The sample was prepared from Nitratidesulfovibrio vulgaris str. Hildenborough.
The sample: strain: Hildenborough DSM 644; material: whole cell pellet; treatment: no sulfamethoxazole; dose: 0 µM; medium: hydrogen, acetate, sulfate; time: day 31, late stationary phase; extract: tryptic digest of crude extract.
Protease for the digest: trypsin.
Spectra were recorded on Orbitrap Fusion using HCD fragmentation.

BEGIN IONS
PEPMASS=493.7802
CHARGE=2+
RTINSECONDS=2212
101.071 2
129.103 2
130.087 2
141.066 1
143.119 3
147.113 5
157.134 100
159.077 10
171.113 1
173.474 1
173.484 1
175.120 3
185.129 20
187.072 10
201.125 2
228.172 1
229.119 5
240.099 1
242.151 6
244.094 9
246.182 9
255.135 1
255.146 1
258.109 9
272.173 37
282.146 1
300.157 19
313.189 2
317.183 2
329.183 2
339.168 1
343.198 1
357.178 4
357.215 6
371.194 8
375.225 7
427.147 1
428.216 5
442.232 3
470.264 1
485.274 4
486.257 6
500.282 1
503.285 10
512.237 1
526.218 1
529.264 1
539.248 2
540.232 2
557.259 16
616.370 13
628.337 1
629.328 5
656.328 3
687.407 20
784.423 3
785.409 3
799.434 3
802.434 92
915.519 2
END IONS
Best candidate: AIDALQEVK
How sure: 99%
Formula: C43H75N11O15 | Mass error: +1.5 ppm | Intensity explained: 75% | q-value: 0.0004 | Source protein: Pyruvate:ferredoxin oxidoreductase (poR, Q726T1) | Protein positions: 608-616 | Taxon: Nitratidesulfovibrio vulgaris | Observed mass: 985.546 Da | Residues the ladder does not order: none
Ions assigned:
ion	m/z
Imm-Q	101.07
y_1-18	129.10
y_1-17	130.09
y_1	147.11
a_2	157.13
b_2	185.13
ID-28 internal	201.13
y_2-18	228.17
ID internal	229.12
QE-18 internal	240.10
LQ internal	242.15
y_2	246.18
QE internal	258.11
b_3-18	282.15
b_3	300.16
ALQ internal	313.19
a_4	343.20
y_3-18	357.22
b_4	371.19
y_3	375.23
DALQ internal	428.22
ALQE internal	442.23
LQEV internal	470.26
y_4-18	485.27
y_4-17	486.26
y_4	503.29
y_5	616.37
y_6	687.41
y_7-18	784.42
y_7-17	785.41
y_7	802.43
y_8	915.52
Looks chimeric with: DAGLELDPR [z=2] - y_1 175.12, b_2 187.07, b_3 244.09, y_2 272.17, b_4 357.18, y_4 500.28, y_5 629.33, y_7 799.43